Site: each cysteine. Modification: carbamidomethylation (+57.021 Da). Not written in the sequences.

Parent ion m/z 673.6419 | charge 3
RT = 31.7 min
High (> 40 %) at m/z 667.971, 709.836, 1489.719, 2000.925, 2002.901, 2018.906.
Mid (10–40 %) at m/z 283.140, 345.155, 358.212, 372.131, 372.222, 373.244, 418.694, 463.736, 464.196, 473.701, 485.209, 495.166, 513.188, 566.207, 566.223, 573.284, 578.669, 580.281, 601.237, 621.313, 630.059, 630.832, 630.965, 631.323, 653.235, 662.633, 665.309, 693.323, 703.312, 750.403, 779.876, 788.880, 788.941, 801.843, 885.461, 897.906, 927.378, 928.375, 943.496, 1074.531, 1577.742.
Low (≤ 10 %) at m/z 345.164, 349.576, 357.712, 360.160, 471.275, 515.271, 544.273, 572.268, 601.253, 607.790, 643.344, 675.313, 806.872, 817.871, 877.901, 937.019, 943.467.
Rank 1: QPGCSACLAMNDDKVPAGK (confidence 0.99)
PTMs: only the fixed ones; Formula: C81H135N25O29S3; Error: +0.9 ppm; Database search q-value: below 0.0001; From protein: 3-isopropylmalate dehydratase large subunit (leuC, A5FKC6); Position in protein: 402-420; Species: Flavobacterium johnsoniae; Residues the ladder does not order: Q1-G3, C7-L8, N11-D12, D13-V15, P16-K19
Assignments:
667.971,precursor-NH3^3
709.836,y13^2
1489.719,y14
2018.906,precursor
372.222,y4
788.880,y15^2
928.375,b9-NH3
283.140,b3
927.378,b9-H2O
573.284,y11^2
943.496,y9
463.736,y9-NH3^2
601.237,b6
779.876,y15-H2O^2
1074.531,y10
621.313,y12-NH3^2
357.712,y7^2

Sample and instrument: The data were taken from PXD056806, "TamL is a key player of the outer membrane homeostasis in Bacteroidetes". Sampled organism(s): Flavobacterium johnsoniae. Cleaved with trypsin. Instrument of acquisition: timsTOF Pro.